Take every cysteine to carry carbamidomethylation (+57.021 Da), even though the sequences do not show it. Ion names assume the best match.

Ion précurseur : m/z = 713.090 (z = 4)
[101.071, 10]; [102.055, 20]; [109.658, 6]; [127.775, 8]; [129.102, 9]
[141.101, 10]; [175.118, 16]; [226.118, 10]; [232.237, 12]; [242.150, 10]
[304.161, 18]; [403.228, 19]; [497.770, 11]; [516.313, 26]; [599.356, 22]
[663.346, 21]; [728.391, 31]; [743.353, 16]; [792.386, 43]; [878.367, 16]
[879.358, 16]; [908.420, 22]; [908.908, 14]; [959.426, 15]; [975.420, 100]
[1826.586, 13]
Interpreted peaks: 101.07 Imm-Q; 102.06 Imm-E; 175.12 y1; 226.12 b2-18; 242.15 internal-QL; 304.16 y2; 403.23 y3; 516.31 y4; 663.35 y5; 728.39 y6-64; 743.35 b6; 792.39 y6; 908.42 b15^2; 959.43 b8
Potential peptides:
* DKEQELSEEDKQLQDELEM[Oxidation]LVER, high, 90%
Modified residues: oxidation on M19
Chemical formula: C117H193N31O49S
Share of listed intensity explained: 54%
Observed mass: 2848.331 Da
Order not shown by the fragments: D1-L6, S7-E8, E9-D15, E16-L17

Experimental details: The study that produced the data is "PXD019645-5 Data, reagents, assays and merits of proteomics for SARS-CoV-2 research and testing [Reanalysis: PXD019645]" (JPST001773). Digestion was done with trypsin. Instrument used: Orbitrap Fusion Lumos.